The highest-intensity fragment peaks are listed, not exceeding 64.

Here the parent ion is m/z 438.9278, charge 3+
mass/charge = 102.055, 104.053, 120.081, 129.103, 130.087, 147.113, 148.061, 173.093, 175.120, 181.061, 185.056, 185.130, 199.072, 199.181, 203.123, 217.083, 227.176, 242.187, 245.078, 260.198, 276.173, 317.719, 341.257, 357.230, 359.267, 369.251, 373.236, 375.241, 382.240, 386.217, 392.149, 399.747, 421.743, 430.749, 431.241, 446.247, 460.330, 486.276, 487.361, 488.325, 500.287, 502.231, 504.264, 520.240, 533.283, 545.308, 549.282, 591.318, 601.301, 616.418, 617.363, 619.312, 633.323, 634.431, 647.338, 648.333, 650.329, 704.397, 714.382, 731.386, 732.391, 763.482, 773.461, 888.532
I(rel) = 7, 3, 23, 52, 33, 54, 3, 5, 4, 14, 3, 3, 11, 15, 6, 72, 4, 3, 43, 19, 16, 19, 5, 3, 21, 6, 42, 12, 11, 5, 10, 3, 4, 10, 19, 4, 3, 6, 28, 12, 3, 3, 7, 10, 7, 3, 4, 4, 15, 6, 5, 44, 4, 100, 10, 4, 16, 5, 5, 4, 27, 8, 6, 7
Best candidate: IIAEGTVNELKK
Reliability: 0.80
Could also be: something unlisted - 0.20
Peaks accounted for: y1 at 147.113; y1-H2O at 129.103; y1-NH3 at 130.087; a2 at 199.181; immonium E at 102.055; y8 at 888.532; b2 at 227.176; y9-H2O++ at 500.287
Apparently also in the isolation window: DEFKVIK/2 at m/z 439.76, with b2 at 245.078; y2 at 260.198; y3 at 359.267; y4 at 487.361; b4 at 520.240; b5 at 619.312; y5 at 634.431; b6 at 732.391

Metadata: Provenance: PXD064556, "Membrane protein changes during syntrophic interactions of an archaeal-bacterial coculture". Species listed for the study: Nitratidesulfovibrio vulgaris str. Hildenborough and Methanococcus maripaludis S2. Sample details: material: whole cells; medium: CCMA medium, anaerobic, 37 °C; time: stationary phase. Proteins were cut into peptides with trypsin. Mass spectrometer Orbitrap Exploris 480, fragmentation HCD.